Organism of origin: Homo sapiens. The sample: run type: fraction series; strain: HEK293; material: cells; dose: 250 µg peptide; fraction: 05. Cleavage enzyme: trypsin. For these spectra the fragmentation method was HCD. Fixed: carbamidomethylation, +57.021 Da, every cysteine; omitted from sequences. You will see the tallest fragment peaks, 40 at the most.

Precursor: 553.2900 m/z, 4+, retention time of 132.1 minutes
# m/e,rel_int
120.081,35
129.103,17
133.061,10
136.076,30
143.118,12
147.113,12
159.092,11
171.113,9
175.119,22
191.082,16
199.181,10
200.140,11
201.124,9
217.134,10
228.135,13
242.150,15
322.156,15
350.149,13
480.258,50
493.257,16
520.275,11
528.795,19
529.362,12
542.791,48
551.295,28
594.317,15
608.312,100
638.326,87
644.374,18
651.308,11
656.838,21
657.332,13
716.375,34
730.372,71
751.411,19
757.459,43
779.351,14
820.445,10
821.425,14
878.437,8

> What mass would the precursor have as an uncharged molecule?
2209.131 Da, obtained as 4 × (m/z − 1.00728).

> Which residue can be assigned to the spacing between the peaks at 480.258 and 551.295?
Gap: 71.037 | Match: alanine (A) | Residue mass: 71.037

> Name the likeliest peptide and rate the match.
RVDREELSVMPFISAGFTR 99%

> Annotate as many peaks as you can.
{"b(10)²⁺": 608.31, "y(6)": 638.33, "b(12)²⁺": 730.37, "y(4)": 480.26, "b(9)²⁺": 542.79, "b(2)-NH3²⁺": 120.08, "y(5)": 551.30, "y(1)": 175.12, "b(11)²⁺": 656.84, "y(7)": 751.41, "b(8)²⁺": 493.26, "b(14)-H2O²⁺": 821.43, "int. LS": 201.12}

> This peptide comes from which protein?
High affinity cAMP-specific and IBMX-insensitive 3',5'-cyclic phosphodiesterase 8A (PDE8A, O60658), residues 164 to 182.